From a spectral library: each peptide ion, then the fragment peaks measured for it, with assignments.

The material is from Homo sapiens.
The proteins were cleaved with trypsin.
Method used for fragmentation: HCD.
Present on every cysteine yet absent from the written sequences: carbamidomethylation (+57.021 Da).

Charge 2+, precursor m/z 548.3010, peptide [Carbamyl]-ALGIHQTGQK
185.129 9
213.564 3
228.134 28 b2
242.150 8
257.123 5
266.125 6 int. HQ
275.168 4 y2
285.156 61 b3
292.128 5
293.113 5
301.187 6
308.168 4
327.238 6
341.174 5 y6-NH3++
349.682 39 y6++
357.140 16
395.163 5
406.227 6 y7++
417.217 5
426.217 6 y8-NH3++
433.240 19 y4
434.736 34 y8++
447.556 5
482.764 7 y9-NH3++
491.277 40 y9++
509.277 9
518.275 16
526.287 6
526.795 74
537.277 5
539.278 10
539.784 26 p-NH3++
544.272 20 y5-NH3
552.250 7
561.299 17 y5
657.393 5
681.340 5
698.358 100 y6
720.404 46
721.406 73
756.844 5
811.436 19 y7
836.429 6
837.418 5
851.439 7 y8-NH3
868.460 83 y8
898.398 8
923.472 19
1067.390 6
Reliability: high, 99%